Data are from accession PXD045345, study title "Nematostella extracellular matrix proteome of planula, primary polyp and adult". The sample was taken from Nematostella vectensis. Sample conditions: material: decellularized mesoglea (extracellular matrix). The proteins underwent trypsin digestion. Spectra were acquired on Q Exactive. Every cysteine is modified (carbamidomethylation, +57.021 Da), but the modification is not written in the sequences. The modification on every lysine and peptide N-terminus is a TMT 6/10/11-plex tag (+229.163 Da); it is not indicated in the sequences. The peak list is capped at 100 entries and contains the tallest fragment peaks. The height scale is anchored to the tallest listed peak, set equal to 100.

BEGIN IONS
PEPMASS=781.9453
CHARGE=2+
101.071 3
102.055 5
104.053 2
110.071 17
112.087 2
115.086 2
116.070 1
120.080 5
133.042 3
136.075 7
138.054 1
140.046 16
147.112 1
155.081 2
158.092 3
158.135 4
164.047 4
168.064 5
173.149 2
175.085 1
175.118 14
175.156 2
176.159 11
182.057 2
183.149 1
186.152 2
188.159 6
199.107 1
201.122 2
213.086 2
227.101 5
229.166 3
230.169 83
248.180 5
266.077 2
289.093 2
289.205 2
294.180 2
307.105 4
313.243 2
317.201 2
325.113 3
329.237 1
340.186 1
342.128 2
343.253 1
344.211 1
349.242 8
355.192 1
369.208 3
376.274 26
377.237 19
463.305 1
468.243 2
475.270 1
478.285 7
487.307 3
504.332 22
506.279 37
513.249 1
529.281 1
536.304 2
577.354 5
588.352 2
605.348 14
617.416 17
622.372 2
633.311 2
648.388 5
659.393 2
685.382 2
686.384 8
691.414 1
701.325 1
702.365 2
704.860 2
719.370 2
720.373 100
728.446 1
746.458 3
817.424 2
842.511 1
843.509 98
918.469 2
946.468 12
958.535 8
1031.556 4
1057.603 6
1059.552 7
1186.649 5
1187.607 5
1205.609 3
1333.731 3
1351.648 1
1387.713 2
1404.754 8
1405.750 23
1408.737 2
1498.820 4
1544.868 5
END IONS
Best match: FEVDPEIQK (secure)
Modified residues: only the fixed ones | Formula: C66[13C]8H117N13[15N]2O21 | Calculated mass: 1561.8758 Da | Share of listed intensity explained: 69% | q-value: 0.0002 | Species: Nematostella vectensis | Measured neutral mass: 1561.876 Da
Fragment matches: 720.373 [b4+]; 843.509 [y5+]; 230.169 [tag ion]; 506.279 [b2+]; 376.274 [y1+]; 504.332 [y2+]; 377.237 [b1+]; 617.416 [y3+]; 605.348 [b3+]; 946.468 [b6+]; 958.535 [y6+]; 349.242 [a1+]; 1059.552 [b7+]; 478.285 [a2+]; 1057.603 [y7+]; 120.080 [Imm-F]; 1187.607 [b8+]; 577.354 [a3+]; 227.101 [internal PE]; 1186.649 [y8+]; 102.055 [Imm-E]; 1031.556 [a7+]; 487.307 [y2-NH3+]; 746.458 [y4+]; 101.071 [Imm-Q]; 918.469 [a6+]; 342.128 [internal DPE]; 702.365 [b4-H2O+]; 817.424 [b5+]; 213.086 [internal DP]; 468.243 [internal PEIQ]; 728.446 [y4-H2O+]; 340.186 [internal PEI]; 199.107 [internal PE-CO]